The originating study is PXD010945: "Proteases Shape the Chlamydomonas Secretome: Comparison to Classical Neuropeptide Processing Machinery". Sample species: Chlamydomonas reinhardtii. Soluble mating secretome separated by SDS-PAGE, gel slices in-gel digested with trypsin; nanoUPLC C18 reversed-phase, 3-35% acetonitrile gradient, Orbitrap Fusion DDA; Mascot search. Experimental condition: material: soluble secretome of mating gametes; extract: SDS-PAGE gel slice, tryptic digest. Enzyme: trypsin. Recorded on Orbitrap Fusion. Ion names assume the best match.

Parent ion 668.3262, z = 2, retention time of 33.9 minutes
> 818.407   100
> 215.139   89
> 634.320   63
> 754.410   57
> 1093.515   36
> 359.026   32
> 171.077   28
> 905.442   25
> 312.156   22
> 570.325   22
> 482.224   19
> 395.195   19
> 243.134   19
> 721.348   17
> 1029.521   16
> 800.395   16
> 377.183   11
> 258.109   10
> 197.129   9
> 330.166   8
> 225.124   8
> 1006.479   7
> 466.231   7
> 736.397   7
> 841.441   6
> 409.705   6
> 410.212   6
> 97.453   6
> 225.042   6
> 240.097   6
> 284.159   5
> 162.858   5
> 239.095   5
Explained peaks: y3 (395.195) | y4 (466.231) | y6 (634.320) | y7 (721.348) | y8 (818.407) | y8 2+ (409.705) | y9 (905.442) | y10 (1006.479) | y11 (1093.515) | b2 (243.134) | b3 (330.166) | y3-H2O (377.183) | y6-CH4SO (570.325) | y8-CH4SO (754.410) | y8-H2O (800.395) | y9-CH4SO (841.441) | y11-CH4SO (1029.521) | b2-H2O (225.124) | b3-H2O (312.156) | a2 (215.139)
Rank 1: EISTSPSPAAM[Oxidation]TK
Assignment confidence: secure, 99%
Modified residues: oxidation on M11 | Calculated mass: 1334.6388 Da | Share of listed intensity explained: 79% | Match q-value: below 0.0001 | Protein match: Uncharacterized protein (CHLRE_01g004000v5, A0A2K3E4X3) | Residues: 171-183 | Order taken from the database: E1-I2, P8-A9, M11-K13